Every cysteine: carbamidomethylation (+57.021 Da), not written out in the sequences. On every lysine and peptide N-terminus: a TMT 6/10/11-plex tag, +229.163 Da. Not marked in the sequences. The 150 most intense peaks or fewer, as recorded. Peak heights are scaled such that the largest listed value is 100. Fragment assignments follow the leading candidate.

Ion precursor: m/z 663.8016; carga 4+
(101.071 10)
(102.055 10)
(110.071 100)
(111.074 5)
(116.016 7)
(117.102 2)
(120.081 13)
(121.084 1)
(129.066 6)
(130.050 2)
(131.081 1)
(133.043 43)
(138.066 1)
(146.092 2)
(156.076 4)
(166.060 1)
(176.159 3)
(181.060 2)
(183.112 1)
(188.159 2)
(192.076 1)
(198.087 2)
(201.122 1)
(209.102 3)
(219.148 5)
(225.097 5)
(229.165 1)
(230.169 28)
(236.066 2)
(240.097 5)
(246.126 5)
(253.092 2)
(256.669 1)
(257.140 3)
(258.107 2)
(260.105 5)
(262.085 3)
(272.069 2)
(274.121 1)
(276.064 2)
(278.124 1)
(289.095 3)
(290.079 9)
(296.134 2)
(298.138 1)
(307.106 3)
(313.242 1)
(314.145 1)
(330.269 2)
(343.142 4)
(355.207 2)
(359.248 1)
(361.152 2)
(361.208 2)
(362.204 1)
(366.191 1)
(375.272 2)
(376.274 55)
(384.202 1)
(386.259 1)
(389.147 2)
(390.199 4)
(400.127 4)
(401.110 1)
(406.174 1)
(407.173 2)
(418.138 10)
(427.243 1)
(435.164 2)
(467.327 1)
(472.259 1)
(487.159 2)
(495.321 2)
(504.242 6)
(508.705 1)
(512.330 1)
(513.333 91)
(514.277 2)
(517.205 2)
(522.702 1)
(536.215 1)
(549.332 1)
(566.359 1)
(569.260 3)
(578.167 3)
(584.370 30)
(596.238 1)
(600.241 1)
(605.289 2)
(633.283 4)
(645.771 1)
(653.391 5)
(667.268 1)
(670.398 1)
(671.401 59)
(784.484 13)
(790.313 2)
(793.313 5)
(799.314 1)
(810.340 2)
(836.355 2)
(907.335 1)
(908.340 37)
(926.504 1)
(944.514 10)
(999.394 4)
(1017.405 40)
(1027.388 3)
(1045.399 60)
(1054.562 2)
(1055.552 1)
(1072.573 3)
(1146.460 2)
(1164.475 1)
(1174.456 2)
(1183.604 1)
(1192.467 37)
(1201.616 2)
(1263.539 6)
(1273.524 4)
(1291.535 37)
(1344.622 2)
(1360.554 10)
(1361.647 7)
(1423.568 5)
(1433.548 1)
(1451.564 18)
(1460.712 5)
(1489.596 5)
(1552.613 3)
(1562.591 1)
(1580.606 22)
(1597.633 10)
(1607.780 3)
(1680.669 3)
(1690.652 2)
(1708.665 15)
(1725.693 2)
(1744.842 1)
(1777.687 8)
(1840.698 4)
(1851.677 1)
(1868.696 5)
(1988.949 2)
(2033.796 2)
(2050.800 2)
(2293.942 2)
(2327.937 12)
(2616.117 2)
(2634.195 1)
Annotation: 376.274 = y1 | 513.333 = y2 | 584.370 = y3 | 671.401 = y4 | 784.484 = y5 | 944.514 = y6 | 1072.573 = y7 | 1201.616 = y8 | 1361.647 = y9 | 1460.712 = y10 | 1607.780 = y11 | 1744.842 = y12 | 390.199 = b1 | 504.242 = b2 | 633.283 = b3 | 793.313 = b4 | 908.340 = b5 | 1045.399 = b6 | 1192.467 = b7 | 1291.535 = b8 | 1451.564 = b9 | 1580.606 = b10 | 1708.665 = b11 | 1868.696 = b12 | 359.248 = y1-NH3 | 495.321 = y2-H2O | 566.359 = y3-H2O | 653.391 = y4-H2O | 926.504 = y6-H2O | 1054.562 = y7-H2O | 1055.552 = y7-NH3 | 1183.604 = y8-H2O | 1344.622 = y9-NH3 | 1027.388 = b6-H2O | 1174.456 = b7-H2O | 1273.524 = b8-H2O | 1433.548 = b9-H2O | 1562.591 = b10-H2O | 1690.652 = b11-H2O | 1851.677 = b12-NH3 | 2050.800 = b14-H2O | 362.204 = a1 | 605.289 = a3 | 1017.405 = a6 | 1164.475 = a7 | 1263.539 = a8 | 1423.568 = a9 | 1552.613 = a10 | 1680.669 = a11 | 1840.698 = a12 | 183.112 = int IS-H2O | 201.122 = int IS | 209.102 = int AH | 225.097 = int DH-CO | 240.097 = int EQ-H2O | 246.126 = int CI-CO | 253.092 = int DH | 258.107 = int EQ | 260.105 = int VC | 262.085 = int EC-CO | 272.069 = int EC-H2O | 274.121 = int CI | 276.064 = int CD | 278.124 = int SAH-H2O | 289.095 = int QC | 290.079 = int EC | 296.134 = int SAH | 343.142 = int CIS-H2O | 361.152 = int CIS | 384.202 = int HFV | 389.147 = int VCE | 400.127 = int CEQ-H2O | 407.173 = int FVC | 418.138 = int CEQ | 517.205 = int VCEQ | 536.215 = int FVCE | 578.167 = int CEQC | 101.071 = Q immonium | 102.055 = E immonium | 110.071 = H immonium | 120.081 = F immonium | 133.043 = C(cam) immonium | 230.169 = cleaved tag | 111.074 = H immonium M+1 | 121.084 = F immonium M+1
Best candidate: CNECDHFVCEQCISAHK
ID confidence: 99%
Elemental formula: C103[13C]8H172N30[15N]2O35S4
Theoretical neutral mass: 2651.1755 Da
Mass error: +0.7 ppm
Matched intensity: 85%
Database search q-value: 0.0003
Residues the ladder does not order: none

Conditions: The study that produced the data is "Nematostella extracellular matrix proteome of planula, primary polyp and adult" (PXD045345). The analysed material came from Nematostella vectensis. The sample: material: decellularized mesoglea (extracellular matrix). Digested with trypsin. Mass spectrometer: Q Exactive.